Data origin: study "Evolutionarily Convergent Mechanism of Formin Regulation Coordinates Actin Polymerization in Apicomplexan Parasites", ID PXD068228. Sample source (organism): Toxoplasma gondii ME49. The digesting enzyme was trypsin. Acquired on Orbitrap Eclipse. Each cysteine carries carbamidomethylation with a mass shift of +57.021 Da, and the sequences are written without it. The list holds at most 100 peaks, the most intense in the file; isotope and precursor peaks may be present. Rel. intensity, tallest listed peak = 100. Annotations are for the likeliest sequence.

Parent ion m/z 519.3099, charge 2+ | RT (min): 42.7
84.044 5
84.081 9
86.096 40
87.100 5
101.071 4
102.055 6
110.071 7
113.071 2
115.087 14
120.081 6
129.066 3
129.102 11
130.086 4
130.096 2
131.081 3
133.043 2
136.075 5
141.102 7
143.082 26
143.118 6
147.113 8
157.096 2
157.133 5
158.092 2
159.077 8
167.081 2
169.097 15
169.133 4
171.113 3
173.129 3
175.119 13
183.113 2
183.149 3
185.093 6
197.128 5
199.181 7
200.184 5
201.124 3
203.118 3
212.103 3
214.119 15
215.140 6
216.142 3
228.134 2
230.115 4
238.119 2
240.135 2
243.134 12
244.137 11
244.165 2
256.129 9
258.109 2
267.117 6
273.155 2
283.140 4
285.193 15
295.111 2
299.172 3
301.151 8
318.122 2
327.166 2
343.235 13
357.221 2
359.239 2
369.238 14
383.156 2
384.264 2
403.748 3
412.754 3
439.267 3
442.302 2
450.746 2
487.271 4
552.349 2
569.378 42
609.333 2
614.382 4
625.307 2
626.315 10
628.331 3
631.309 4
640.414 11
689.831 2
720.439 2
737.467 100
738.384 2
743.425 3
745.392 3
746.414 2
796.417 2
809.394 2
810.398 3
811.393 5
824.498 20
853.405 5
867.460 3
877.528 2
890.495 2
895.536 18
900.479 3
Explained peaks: 175.119 is y1 +R, 359.239 is y3 +AL, 569.378 is y5 +PL, 285.193 is y5²⁺, 640.414 is y6 +A, 737.467 is y7 +P, 369.238 is y7²⁺, 824.498 is y8 +S, 412.754 is y8²⁺, 895.536 is y9 +A, 143.082 is b2 +AA, 214.119 is b3 +A, 301.151 is b4 +S, 158.092 is y1-NH3, 552.349 is y5-NH3, 720.439 is y7-NH3, 403.748 is y8-H2O²⁺, 877.528 is y9-H2O, 439.267 is y9-H2O²⁺, 283.140 is b4-H2O, 115.087 is a2, 273.155 is a4, 131.081 is int AS-CO, 141.102 is int PA-CO, 157.096 is int SP-CO, 159.077 is int AS, 167.081 is int SP-H2O, 169.097 is int PA, 185.093 is int SP, 212.103 is int AAS-H2O, 230.115 is int AAS, 238.119 is int ASP-H2O, 256.129 is int ASP, 327.166 is int AASP, 86.096 is L/I immonium, 87.100 is L/I immonium iso1
Peptide candidates:
- AAASPAPLALR 0.99
Mods: none | Calculated mass: 1036.6029 Da | Precursor error: +2.2 ppm | Protein: Uncharacterized protein (TGME49_245560, S8G005) | Location: 1653-1663 | Observed mass: 1036.605 Da | Order taken from the database: P7-L8, A9-L10